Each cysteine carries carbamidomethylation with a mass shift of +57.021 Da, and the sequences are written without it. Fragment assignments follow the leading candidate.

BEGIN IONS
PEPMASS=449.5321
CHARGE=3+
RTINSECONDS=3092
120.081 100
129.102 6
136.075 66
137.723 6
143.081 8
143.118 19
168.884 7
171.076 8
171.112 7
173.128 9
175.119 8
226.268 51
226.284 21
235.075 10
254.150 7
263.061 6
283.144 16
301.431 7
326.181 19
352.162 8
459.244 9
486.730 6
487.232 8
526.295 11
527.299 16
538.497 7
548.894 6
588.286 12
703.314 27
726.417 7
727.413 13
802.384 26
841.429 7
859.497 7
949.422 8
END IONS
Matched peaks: y1 at 175.119, y3 at 459.244, y4 at 588.286, y5 at 703.314, y5++ at 352.162, y6 at 802.384, y7 at 949.422, a2 at 283.144, internal SM(+15.99) at 235.075, F immonium at 120.081, Y immonium at 136.075
First choice: FYSM(+15.99)VDEFHR
Conf.: firm, 99%
Modifications: oxidation on M4
Calculated mass: 1345.5761 Da
Precursor error: -1.2 ppm
Bond coverage: 6 of 9
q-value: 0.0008
Taxon: Chlamydomonas reinhardtii
Measured neutral mass: 1345.574 Da

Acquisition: Species in the dataset: Synechocystis sp. PCC 6803 and Chlamydomonas reinhardtii. Sample conditions: extract: co-immunoprecipitation eluate, in-gel trypsin digest. For digestion, trypsin was used. The fragments were produced by HCD.